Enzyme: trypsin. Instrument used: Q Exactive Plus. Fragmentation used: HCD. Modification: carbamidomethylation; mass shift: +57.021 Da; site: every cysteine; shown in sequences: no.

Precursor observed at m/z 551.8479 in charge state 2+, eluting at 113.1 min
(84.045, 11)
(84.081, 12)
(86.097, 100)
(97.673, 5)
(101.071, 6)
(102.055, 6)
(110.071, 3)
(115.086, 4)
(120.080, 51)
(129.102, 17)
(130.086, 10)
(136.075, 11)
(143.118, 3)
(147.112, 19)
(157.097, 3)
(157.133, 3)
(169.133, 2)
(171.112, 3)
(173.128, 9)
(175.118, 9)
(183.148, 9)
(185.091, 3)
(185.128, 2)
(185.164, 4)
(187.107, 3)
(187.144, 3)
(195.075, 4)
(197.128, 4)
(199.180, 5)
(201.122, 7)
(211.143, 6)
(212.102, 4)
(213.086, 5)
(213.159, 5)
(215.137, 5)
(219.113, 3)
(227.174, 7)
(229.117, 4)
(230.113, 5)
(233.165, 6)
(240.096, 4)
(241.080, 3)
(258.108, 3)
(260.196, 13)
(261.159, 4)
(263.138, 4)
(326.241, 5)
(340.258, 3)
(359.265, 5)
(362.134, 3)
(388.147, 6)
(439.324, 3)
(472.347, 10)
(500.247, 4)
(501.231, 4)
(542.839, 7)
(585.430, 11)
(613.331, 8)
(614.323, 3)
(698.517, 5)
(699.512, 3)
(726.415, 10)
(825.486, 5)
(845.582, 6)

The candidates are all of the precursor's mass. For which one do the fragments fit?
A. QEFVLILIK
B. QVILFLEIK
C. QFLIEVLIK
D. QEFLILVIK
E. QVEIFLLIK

Select D (QEFLILVIK). The b and y ion matches total 5 for A, 2 for B, 3 for C, 8 for D and 2 for E.

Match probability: 0.99
What each peak is:
147.11,y1
260.20,y2
359.27,y3
472.35,y4
585.43,y5
698.52,y6
845.58,y7
258.11,b2
129.10,y1-H2O
130.09,y1-NH3
240.10,b2-H2O
241.08,b2-NH3
388.15,b3-NH3
500.25,b4-H2O
501.23,b4-NH3
613.33,b5-H2O
726.42,b6-H2O
825.49,b7-H2O
101.07,a1
230.11,a2
542.84,precursor-H2O++
185.16,internal LV-CO
199.18,internal LI-CO
213.16,internal LV
227.17,internal LI
233.17,internal FL-CO
261.16,internal FL
326.24,internal ILV
340.26,internal LIL
439.32,internal LILV
84.05,imm(E-H2O)
84.08,imm(K-NH3)
86.10,imm(L/I)
102.06,imm(E)
120.08,imm(F)